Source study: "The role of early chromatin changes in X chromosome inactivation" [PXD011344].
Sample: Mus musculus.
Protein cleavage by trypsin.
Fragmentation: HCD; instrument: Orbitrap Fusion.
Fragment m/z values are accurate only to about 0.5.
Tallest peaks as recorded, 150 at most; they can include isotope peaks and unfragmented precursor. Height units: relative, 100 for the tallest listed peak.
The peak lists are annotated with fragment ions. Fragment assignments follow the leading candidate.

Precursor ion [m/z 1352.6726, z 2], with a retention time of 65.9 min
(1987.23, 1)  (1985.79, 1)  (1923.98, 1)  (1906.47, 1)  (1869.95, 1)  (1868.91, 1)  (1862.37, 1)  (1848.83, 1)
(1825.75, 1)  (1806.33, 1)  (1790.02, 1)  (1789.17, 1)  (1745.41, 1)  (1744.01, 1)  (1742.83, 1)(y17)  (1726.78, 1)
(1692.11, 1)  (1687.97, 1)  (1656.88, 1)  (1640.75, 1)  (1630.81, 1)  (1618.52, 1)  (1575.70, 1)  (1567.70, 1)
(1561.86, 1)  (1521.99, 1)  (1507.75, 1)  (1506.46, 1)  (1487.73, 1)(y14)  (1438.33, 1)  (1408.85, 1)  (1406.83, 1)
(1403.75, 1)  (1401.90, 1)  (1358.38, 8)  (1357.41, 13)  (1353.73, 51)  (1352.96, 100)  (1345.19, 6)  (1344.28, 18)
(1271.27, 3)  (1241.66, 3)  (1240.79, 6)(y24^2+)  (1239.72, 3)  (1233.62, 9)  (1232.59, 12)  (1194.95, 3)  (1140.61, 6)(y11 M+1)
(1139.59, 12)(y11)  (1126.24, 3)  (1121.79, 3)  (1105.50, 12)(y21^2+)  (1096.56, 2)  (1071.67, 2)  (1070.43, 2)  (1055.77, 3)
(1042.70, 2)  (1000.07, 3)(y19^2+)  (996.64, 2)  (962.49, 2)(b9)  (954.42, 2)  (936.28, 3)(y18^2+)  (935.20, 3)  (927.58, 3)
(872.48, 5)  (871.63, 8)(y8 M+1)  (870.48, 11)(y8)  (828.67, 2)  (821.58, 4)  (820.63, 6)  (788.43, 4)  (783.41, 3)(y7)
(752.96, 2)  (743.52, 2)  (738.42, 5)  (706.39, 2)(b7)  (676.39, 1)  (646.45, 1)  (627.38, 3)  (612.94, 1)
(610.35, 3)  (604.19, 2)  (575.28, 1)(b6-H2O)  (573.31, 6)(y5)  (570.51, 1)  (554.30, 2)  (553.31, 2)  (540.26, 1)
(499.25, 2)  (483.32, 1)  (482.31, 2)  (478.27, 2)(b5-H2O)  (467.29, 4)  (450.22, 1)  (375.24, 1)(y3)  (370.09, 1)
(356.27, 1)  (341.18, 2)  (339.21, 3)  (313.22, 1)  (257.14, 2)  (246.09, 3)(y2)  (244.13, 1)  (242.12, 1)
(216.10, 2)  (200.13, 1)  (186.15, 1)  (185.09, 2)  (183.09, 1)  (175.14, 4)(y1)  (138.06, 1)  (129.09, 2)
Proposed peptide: (-17.03)-QIPSSPLQQPASPNHPGDSPLPTEAR
Match confidence: 99%
Alternatives: none in contention
Chemical formula: C117H182N34O40 | Neutral mass: 2703.331 Da | Residues whose order the peaks leave open: Q1-I2, P3-S5, P6-L7, P10-S12, P13-H15, P16-D18, P20-L21, P22-T23